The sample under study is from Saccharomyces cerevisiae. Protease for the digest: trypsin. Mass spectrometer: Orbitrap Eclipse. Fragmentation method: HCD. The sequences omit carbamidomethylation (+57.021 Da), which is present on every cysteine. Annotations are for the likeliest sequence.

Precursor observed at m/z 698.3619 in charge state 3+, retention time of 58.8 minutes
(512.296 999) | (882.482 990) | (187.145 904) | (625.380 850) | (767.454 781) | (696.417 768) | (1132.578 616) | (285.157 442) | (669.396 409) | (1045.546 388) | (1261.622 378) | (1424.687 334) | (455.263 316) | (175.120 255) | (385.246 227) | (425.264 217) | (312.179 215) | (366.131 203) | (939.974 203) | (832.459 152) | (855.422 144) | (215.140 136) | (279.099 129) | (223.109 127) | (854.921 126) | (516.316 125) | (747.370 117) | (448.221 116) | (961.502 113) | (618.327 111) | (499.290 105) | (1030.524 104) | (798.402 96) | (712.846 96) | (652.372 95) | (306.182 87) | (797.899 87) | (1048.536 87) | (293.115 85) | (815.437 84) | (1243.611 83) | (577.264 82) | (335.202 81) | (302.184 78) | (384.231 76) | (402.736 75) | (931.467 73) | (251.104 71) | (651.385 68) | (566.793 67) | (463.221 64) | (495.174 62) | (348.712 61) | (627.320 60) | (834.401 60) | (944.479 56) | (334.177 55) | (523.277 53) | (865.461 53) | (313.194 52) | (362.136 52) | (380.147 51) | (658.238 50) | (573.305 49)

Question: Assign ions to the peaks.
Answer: y1 175.120 | a2 187.145 | b2 215.140 | int SY-28 223.109 | int SY 251.104 | int YD 279.099 | int K[Acetyl]N 285.157 | int YE 293.115 | int K[Acetyl]Y-28 306.182 | y2 312.179 | y5(2+) 313.194 | int K[Acetyl]Y 334.177 | b5(2+) 335.202 | y6(2+) 348.712 | int YES-18 362.136 | int SYD 366.131 | int YES 380.147 | y7(2+) 384.231 | b3 385.246 | y3 425.264 | int NK[Acetyl]Y 448.221 | int K[Acetyl]NK[Acetyl] 455.263 | int K[Acetyl]YE 463.221 | int ESYD 495.174 | b4 499.290 | y4 512.296 | y9(2+) 523.277 | y10(2+) 566.793 | int NK[Acetyl]YE 577.264 | int K[Acetyl]NK[Acetyl]Y 618.327 | y5 625.380 | b5-18 651.385 | b5-17 652.372 | b5 669.396 | y6 696.417 | y12(2+) 712.846 | y7 767.454 | y13(2+) 797.899 | y13(2+) iso1 798.402 | b6-17 815.437 | b6 832.459 | y14(2+) 854.921 | y14(2+) iso1 855.422 | y8-17 865.461 | y8 882.482 | y15-17(2+) 931.467 | y15(2+) 939.974 | b7-17 944.479 | b7 961.502 | b8-18 1030.524 | y9 1045.546 | b8 1048.536 | y10 1132.578 | y11-18 1243.611 | y11 1261.622 | y12 1424.687

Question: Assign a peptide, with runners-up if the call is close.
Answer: {"TLK[Acetyl]NK[Acetyl]YESYDAALSLHR": "90%"}

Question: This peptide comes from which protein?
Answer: Fatty acid synthase subunit alpha (FAS2, P19097), residues 60 to 76.

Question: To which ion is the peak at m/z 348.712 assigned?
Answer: It is y6(2+) at m/z 348.712: the last 6 residues (ALSLHR), charge 2+.

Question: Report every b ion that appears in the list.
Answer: b2, b3, b4, b5, b6, b7 and b8.